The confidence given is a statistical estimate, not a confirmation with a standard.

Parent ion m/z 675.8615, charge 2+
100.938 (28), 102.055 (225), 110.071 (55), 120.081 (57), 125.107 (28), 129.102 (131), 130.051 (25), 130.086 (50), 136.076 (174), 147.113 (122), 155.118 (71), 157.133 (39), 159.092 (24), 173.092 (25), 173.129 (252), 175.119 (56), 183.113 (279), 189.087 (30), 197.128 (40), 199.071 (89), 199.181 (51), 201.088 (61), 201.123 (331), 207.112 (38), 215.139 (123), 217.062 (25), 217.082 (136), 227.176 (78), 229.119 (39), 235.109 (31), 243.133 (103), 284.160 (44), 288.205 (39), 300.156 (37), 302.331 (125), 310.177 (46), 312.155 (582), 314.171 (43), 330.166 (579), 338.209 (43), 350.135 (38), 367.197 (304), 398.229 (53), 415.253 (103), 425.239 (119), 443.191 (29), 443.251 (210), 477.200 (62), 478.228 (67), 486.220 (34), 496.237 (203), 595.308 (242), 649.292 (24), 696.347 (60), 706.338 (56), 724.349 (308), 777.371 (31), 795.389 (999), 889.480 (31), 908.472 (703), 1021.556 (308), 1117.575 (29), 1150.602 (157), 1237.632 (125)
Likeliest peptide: LSELLAEVEGYK - very strong
Modifications: none | Formula: C61H99N13O21 | Calculated monoisotopic mass: 1349.7078 Da | Precursor error: +0.4 ppm | Share of listed intensity explained: 87% | Bond coverage: 11 of 11 | Neutral mass: 1349.708 Da
Peak identities:
100.938 28 ?
102.055 225 imm E
110.071 55 ?
120.081 57 ?
125.107 28 ?
129.102 131 y1-H2O
130.051 25 ?
130.086 50 y1-NH3
136.076 174 imm Y
147.113 122 y1
155.118 71 ?
157.133 39 ?
159.092 24 ?
173.092 25 internal-AE-CO
173.129 252 a2
175.119 56 ?
183.113 279 b2-H2O
189.087 30 internal-SE-CO
197.128 40 ?
199.071 89 internal-SE-H2O
199.181 51 internal-LL-CO
201.088 61 internal-AE
201.123 331 b2
207.112 38 ?
215.139 123 internal-EL-CO
217.062 25 ?
217.082 136 internal-SE
227.176 78 internal-LL
229.119 39 internal-EV
235.109 31 ?
243.133 103 internal-EL
284.160 44 ?
288.205 39 ?
300.156 37 internal-AEV
302.331 125 ?
310.177 46 y2
312.155 582 b3-H2O
314.171 43 internal-LAE
330.166 579 b3
338.209 43 ?
350.135 38 internal-EGY
367.197 304 y3
398.229 53 ?
415.253 103 a4
425.239 119 b4-H2O
443.191 29 ?
443.251 210 b4
477.200 62 ?
478.228 67 y4-H2O
486.220 34 ?
496.237 203 y4
595.308 242 y5
649.292 24 ?
696.347 60 ?
706.338 56 y6-H2O
724.349 308 y6
777.371 31 y7-H2O
795.389 999 y7
889.480 31 ?
908.472 703 y8
1021.556 308 y9
1117.575 29 ?
1150.602 157 y10
1237.632 125 y11

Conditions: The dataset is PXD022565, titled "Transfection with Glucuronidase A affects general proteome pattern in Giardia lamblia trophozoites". The origin of the sample is Giardia duodenalis assemblage B. The sample: strain: WBC6; material: trophozoites; genotype: wild type (untransfected); medium: modified TYI-S-33. The sample was digested using trypsin. Run on Q Exactive HF, fragmented with HCD.